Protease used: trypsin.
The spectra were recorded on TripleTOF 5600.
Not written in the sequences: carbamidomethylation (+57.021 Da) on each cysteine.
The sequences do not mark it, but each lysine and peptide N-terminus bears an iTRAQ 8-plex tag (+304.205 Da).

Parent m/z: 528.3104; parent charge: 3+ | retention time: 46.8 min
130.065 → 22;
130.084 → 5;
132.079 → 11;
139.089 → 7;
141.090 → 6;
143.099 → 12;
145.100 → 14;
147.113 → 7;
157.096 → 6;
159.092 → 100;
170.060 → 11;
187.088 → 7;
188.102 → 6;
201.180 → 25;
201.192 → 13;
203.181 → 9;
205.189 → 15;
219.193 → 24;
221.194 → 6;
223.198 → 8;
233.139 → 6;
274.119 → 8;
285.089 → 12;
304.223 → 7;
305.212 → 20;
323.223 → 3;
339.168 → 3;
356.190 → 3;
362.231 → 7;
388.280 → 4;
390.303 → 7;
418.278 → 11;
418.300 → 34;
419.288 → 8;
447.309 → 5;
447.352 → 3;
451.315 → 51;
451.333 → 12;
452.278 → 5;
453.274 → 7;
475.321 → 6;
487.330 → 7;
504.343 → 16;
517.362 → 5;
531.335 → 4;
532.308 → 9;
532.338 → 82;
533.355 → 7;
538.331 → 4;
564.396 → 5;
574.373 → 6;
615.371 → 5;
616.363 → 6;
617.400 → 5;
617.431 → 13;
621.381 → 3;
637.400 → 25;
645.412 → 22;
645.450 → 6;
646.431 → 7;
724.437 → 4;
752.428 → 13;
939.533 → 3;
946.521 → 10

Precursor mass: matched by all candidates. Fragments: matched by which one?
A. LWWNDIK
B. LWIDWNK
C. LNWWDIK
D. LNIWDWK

(D)
Compare the matched b and y ions: 3 for A, 2 for B, 4 for C and 7 for D.

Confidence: high
Fragment annotation:
159.09 imm. W
305.21 whole tag
390.30 a_1
418.30 b_1
451.32 y_1
504.34 a_2
532.34 b_2
617.43 a_3
637.40 y_2
645.41 b_3
752.43 y_3
946.52 b_5